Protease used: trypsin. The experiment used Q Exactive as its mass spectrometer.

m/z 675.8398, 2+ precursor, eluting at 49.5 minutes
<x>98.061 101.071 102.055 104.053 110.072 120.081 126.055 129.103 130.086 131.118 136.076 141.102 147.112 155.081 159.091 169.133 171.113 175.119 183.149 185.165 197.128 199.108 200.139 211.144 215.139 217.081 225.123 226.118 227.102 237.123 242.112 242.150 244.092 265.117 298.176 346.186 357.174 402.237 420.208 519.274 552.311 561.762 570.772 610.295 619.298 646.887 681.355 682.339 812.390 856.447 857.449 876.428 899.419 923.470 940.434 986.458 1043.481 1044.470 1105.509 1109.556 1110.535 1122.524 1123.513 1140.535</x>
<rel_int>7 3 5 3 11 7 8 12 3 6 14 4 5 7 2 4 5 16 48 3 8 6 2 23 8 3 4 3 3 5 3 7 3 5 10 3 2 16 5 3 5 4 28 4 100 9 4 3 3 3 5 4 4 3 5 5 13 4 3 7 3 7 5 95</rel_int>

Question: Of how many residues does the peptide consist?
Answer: Residues: 12.

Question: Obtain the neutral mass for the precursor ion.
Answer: 1349.665 Da = 2 × (m/z − 1.00728).

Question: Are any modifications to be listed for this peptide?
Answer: The answer is no.

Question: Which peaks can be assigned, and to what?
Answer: 175.119 (y1), 552.311 (y4), 681.355 (y5), 812.390 (y6), 899.419 (y7), 986.458 (y8), 1043.481 (y9), 1140.535 (y10), 570.772 (y10++), 619.298 (y11++), 211.144 (b2), 1122.524 (y10-H2O), 1123.513 (y10-NH3), 561.762 (y10-H2O++), 610.295 (y11-H2O++), 183.149 (a2), 155.081 (internal PG), 197.128 (internal TL-H2O), 215.139 (internal TL), 242.112 (internal PGS), 102.055 (E immonium), 104.053 (M immonium), 136.076 (Y immonium)

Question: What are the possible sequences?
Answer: LPPGSSMETLYR - 99%

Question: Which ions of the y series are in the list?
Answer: y1, y4, y5, y6, y7, y8, y9, y10 and y11.

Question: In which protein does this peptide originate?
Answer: Pentapeptide repeat protein (MXAN_5913, Q1CZX3), residues 228 to 239.